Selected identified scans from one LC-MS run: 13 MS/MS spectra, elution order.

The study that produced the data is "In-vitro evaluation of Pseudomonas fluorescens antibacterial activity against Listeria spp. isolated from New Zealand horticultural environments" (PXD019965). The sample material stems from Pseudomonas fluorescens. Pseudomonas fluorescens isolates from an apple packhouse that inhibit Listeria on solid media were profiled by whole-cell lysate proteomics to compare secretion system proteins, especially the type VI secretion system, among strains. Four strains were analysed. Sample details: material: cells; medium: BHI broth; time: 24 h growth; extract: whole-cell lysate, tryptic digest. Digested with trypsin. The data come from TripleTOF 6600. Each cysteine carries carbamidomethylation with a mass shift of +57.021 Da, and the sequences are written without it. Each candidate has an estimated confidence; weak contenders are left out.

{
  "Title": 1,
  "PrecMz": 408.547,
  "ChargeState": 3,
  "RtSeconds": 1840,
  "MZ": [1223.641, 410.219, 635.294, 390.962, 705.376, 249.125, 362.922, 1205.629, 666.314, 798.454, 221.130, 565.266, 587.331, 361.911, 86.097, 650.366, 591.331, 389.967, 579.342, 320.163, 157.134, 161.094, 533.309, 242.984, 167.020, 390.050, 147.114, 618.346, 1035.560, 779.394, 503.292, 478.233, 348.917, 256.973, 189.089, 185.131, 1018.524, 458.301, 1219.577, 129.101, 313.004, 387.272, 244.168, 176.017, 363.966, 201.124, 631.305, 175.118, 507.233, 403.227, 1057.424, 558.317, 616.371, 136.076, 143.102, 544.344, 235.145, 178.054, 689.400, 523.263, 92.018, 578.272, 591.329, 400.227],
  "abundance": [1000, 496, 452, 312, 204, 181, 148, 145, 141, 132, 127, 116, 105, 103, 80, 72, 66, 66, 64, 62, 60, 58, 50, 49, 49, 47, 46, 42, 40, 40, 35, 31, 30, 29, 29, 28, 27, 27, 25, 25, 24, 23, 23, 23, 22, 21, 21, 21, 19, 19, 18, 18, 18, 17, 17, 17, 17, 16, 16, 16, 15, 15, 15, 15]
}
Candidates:
  STQKITSAMEK - 90%
Peak labels: 86.10: immonium L/I | 129.10: y1-H2O | 147.11: y1 | 161.09: a2 | 189.09: b2 | 400.23: b8-H2O²⁺ | 478.23: y4 | 558.32: b5 | 565.27: y5 | 666.31: y6 | 779.39: y7 | 1018.52: y9-NH3 | 1035.56: y9

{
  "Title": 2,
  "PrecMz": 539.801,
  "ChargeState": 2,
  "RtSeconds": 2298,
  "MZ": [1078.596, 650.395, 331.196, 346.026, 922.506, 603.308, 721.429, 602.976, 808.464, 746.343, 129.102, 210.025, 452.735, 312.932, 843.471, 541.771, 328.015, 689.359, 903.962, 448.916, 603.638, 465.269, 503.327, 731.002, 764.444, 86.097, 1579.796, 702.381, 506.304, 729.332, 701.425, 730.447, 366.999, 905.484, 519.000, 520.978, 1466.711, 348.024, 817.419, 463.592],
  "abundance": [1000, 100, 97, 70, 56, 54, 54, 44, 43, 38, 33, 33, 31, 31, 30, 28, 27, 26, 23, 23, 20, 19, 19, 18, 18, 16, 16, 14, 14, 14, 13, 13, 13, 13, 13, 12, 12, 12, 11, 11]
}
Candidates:
  GVNSAFTVRK - 90%
Peak labels: 129.10: a2 | 503.33: y4 | 650.40: y5 | 721.43: y6 | 808.46: y7 | 905.48: y8-NH3 | 922.51: y8 | 1078.60: precursor
Probable co-eluting peptide: SATQNMIPSK, 2+, precursor 538.77. Ions: 331.20: y3 | 689.36: y6 | 746.34: b7 | 817.42: y7

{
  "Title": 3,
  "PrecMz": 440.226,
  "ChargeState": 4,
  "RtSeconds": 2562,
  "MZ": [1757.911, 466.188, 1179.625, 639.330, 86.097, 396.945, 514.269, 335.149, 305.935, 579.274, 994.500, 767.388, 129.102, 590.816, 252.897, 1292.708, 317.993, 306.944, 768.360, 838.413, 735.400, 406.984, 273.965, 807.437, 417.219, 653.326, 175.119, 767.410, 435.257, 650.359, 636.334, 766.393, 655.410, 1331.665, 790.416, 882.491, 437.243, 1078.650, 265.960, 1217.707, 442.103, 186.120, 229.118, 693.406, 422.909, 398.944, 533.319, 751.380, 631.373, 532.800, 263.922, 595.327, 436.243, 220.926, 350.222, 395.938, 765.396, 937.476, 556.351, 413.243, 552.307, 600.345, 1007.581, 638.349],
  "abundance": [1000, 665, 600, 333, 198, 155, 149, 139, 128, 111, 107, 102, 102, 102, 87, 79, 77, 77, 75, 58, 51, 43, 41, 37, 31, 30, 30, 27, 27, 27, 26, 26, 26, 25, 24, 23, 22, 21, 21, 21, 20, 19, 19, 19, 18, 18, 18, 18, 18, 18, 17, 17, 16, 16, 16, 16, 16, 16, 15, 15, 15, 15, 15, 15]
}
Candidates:
  GKGVAPVRGGGAGDLMCR - 90%
Peak labels: 86.10: immonium L/I | 175.12: y1 | 335.15: y2 | 413.24: b5 | 466.19: y3 | 532.80: b13²⁺ | 579.27: y4 | 638.35: b15-NH3²⁺ | 1007.58: b12 | 1179.63: b14 | 1292.71: b15

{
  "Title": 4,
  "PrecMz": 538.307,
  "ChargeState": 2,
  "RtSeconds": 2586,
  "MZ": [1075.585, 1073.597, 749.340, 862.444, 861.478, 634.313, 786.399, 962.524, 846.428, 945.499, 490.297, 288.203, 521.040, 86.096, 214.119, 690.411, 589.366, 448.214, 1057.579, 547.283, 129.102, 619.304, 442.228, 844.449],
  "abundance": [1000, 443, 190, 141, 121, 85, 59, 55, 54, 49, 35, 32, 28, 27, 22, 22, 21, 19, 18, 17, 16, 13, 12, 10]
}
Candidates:
  ITGNTVTLTR - 90%
Peak labels: 86.10: immonium L/I | 490.30: y4 | 589.37: y5 | 690.41: y6 | 844.45: y8-NH3 | 861.48: y8 | 945.50: y9-NH3 | 962.52: y9

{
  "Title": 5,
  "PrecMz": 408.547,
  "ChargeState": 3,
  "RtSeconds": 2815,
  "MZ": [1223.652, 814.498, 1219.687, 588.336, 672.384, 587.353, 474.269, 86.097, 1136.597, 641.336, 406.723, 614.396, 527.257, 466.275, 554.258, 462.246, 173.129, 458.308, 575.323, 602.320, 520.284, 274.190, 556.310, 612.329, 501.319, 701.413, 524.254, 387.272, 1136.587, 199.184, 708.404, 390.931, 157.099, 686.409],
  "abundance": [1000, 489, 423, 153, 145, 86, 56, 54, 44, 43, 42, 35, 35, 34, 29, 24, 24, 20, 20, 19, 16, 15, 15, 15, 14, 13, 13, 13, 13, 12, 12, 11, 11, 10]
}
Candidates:
  SPETHPLTWR - 90%
Peak labels: 86.10: immonium L/I | 157.10: a2 | 462.25: y3 | 575.32: y4 | 672.38: y5 | 1136.59: y9

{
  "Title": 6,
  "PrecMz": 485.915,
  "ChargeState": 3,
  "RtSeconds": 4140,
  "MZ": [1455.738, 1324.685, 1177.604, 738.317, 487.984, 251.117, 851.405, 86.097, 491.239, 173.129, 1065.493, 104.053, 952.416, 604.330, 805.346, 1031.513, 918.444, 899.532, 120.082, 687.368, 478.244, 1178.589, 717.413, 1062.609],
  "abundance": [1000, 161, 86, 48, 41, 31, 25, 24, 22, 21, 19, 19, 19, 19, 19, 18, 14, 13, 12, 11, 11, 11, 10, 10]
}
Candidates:
  MFDYSARPDLLK - 85%
  SRMSFELLATDGK picked at isotope +1 - 10%
Peak labels for the first candidate: 86.10: immonium L/I | 104.05: immonium M | 120.08: immonium F | 251.12: a2 | 478.24: internal YSAR | 899.53: y8 | 1062.61: y9 | 1177.60: y10 | 1324.69: y11 | 1455.74: precursor

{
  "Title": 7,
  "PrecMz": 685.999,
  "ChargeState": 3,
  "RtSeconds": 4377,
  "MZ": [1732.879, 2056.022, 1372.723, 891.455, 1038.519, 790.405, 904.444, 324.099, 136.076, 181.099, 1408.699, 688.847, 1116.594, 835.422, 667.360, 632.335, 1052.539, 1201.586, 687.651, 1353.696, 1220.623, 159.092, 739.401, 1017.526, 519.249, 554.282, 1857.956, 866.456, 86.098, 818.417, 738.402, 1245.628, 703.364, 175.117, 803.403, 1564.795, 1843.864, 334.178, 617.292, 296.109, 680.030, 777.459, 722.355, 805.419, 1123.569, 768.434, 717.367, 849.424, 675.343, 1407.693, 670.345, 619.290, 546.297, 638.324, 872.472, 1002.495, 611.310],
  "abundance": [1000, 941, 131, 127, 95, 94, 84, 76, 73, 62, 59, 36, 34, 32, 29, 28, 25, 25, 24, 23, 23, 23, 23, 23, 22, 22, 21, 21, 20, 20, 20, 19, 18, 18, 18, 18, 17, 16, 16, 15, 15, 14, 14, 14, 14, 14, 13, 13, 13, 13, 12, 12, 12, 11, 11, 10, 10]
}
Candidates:
  YCPAGVYEVITQEDGAKR - 99%
Peak labels: 86.10: immonium L/I | 136.08: immonium Y | 175.12: y1 | 296.11: a2 | 324.10: b2 | 546.30: y5 | 617.29: internal PAGVYE | 675.34: y6 | 803.40: y7 | 818.42: y15²⁺ | 904.44: y8 | 1017.53: y9 | 1116.59: y10 | 1245.63: y11 | 1408.70: y12 | 1564.80: y14 | 1732.88: y16
Probable co-eluting peptide: TPHDVTALPAWQALNQHR, 3+, precursor 685.69. Ions: 667.36: y5 | 738.40: y6 | 835.42: b8 | 866.46: y7 | 1052.54: y8 | 1123.57: y9 | 1220.62: y10

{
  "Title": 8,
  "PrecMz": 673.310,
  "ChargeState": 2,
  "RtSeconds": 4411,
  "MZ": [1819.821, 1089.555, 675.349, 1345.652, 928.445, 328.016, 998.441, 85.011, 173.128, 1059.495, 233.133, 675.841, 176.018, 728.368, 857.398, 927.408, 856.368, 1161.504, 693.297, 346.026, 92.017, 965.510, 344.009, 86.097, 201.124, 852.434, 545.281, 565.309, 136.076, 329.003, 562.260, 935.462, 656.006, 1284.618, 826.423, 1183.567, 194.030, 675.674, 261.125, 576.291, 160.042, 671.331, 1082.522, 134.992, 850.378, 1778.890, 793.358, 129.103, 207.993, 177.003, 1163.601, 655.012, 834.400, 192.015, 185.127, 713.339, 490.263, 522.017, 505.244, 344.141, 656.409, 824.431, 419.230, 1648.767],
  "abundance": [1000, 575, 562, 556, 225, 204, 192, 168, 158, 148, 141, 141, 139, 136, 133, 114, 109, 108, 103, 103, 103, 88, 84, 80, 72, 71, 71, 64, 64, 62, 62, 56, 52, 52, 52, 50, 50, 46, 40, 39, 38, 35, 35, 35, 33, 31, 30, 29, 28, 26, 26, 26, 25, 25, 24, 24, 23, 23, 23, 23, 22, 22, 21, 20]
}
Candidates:
  ALYAAYMGGDWK - 90%
Peak labels: 86.10: immonium L/I | 129.10: y1-H2O | 136.08: immonium Y | 185.13: b2 | 419.23: b4 | 490.26: b5 | 505.24: y4 | 562.26: y5 | 693.30: y6 | 856.37: y7 | 927.41: y8 | 998.44: y9 | 1161.50: y10

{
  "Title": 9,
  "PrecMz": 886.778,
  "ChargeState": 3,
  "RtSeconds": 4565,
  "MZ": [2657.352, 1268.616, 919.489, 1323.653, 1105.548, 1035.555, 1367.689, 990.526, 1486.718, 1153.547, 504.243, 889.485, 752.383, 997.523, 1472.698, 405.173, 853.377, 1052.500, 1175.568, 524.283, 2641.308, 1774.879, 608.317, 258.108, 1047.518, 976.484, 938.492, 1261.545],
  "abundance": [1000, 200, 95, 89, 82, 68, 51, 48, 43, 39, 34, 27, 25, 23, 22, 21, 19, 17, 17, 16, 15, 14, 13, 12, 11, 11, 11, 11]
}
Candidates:
  RPAPADLSINHYGLTNADLDTTFR - 90%
Peak labels: 524.28: y4 | 608.32: b6 | 1035.56: b10 | 1052.50: y9 | 1153.55: y10 | 1323.65: y12 | 1486.72: y13 | 1774.88: b17-NH3

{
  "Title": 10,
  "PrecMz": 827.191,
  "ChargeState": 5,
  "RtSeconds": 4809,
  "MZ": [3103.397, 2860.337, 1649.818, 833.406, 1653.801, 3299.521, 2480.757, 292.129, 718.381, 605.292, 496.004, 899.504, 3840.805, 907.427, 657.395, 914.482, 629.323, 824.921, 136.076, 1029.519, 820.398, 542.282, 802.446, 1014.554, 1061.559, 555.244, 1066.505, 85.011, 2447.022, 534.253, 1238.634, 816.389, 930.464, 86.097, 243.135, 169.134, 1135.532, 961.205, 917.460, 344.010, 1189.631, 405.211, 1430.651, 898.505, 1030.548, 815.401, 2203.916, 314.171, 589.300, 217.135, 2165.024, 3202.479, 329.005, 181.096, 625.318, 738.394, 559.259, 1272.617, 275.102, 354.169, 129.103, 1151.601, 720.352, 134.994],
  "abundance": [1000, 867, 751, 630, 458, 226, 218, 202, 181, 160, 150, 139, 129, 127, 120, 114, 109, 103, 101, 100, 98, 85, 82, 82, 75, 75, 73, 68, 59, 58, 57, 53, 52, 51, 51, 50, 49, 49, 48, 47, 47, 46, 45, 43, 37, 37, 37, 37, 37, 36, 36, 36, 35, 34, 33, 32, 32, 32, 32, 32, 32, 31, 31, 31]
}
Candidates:
  YQLEAIDPVGGEPFNAEHHQAMAMQESHDLEPNSVLK - 90%
Peak labels: 86.10: immonium L/I | 129.10: y1-H2O | 136.08: immonium Y | 243.14: internal LE | 275.10: b2-NH3 | 292.13: b2 | 314.17: internal LEA | 405.21: b3 | 534.25: b4 | 605.29: b5 | 657.40: y6 | 718.38: b6 | 815.40: b7-H2O | 816.39: b7-NH3 | 833.41: b7 | 899.50: y8 | 930.46: b8 | 1014.55: y9 | 1029.52: b9 | 1151.60: y10 | 1238.63: y11 | 1272.62: b12 | 1430.65: y25²⁺ | 2165.02: y19 | 2860.34: y25 | 3103.40: y28 | 3202.48: y29 | 3299.52: y30 | 3840.81: y35

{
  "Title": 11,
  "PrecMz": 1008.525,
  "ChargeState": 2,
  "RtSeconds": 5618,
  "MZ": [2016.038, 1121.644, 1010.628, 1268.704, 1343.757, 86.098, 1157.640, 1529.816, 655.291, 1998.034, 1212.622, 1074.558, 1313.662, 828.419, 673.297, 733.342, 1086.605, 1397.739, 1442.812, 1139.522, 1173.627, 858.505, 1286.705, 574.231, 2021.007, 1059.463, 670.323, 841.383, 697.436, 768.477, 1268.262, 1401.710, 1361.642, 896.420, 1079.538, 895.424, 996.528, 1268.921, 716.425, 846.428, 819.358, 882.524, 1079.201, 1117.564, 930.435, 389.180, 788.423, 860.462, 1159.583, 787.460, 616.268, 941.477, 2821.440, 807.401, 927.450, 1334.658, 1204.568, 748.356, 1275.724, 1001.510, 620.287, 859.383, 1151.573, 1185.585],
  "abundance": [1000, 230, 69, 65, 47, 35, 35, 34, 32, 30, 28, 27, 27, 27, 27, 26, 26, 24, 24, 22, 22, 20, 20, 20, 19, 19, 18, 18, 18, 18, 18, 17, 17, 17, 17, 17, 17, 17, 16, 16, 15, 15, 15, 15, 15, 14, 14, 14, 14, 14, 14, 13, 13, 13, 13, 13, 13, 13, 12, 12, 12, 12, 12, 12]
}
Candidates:
  SFDHSVSVAEVAASIGAGLAK - 90%
Peak labels: 86.10: immonium L/I | 574.23: b5 | 655.29: b6-H2O | 673.30: b6 | 716.43: y8 | 787.46: y9 | 841.38: b8-H2O | 858.51: y10 | 859.38: b8 | 930.44: b9 | 1059.46: b10 | 1086.61: y12 | 1157.64: y13 | 1343.76: y15 | 1442.81: y16 | 1529.82: y17 | 2016.04: precursor

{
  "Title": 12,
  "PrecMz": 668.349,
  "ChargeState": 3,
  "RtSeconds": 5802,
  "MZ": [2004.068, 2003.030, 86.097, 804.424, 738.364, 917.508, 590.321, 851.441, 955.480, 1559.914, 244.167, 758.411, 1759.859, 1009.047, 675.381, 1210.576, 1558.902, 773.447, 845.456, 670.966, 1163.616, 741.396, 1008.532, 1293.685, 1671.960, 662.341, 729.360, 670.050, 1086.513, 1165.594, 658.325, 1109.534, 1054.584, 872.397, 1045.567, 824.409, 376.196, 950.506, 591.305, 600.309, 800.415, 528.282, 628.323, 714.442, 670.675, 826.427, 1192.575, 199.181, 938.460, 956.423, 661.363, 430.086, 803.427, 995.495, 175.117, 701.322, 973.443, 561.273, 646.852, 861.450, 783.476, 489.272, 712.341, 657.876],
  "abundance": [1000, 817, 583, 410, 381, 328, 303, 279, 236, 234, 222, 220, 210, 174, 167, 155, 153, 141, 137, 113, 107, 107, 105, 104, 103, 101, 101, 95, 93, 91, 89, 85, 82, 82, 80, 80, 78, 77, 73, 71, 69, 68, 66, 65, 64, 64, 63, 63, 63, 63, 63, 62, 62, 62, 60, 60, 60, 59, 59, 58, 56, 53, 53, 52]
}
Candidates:
  NFGHDSLTTLLEGNFIPK - 90%
Peak labels: 86.10: immonium L/I | 244.17: y2 | 591.31: b11-H2O²⁺ | 600.31: b11²⁺ | 662.34: precursor-H2O³⁺ | 675.38: y6 | 804.42: y7 | 872.40: b8 | 917.51: y8 | 956.42: b9-NH3 | 973.44: b9 | 1086.51: b10 | 1759.86: b16 | 2003.03: precursor

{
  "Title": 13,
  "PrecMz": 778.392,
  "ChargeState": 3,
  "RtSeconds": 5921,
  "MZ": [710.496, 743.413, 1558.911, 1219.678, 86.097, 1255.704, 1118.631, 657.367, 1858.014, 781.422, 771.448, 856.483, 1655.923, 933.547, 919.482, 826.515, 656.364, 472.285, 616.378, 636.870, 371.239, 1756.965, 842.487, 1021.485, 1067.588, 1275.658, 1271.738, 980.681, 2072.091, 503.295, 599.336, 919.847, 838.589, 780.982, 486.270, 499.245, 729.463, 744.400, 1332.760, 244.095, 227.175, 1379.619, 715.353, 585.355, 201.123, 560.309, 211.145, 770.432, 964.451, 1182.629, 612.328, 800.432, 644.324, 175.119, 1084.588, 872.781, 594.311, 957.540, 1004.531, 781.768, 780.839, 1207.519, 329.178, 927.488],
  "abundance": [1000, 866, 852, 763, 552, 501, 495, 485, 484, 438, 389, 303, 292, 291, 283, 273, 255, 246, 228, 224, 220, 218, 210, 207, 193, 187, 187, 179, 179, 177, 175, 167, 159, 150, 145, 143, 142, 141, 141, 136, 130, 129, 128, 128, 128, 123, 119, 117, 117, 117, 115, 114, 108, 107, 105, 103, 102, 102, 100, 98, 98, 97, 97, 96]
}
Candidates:
  ATPSASSYNADAIEVLSGLDPVR - 90%
Peak labels: 86.10: immonium L/I | 175.12: y1 | 371.24: y3 | 486.27: y4 | 599.34: y11²⁺ | 656.36: y6 | 743.41: y7 | 856.48: y8 | 1067.59: y10-NH3 | 1084.59: y10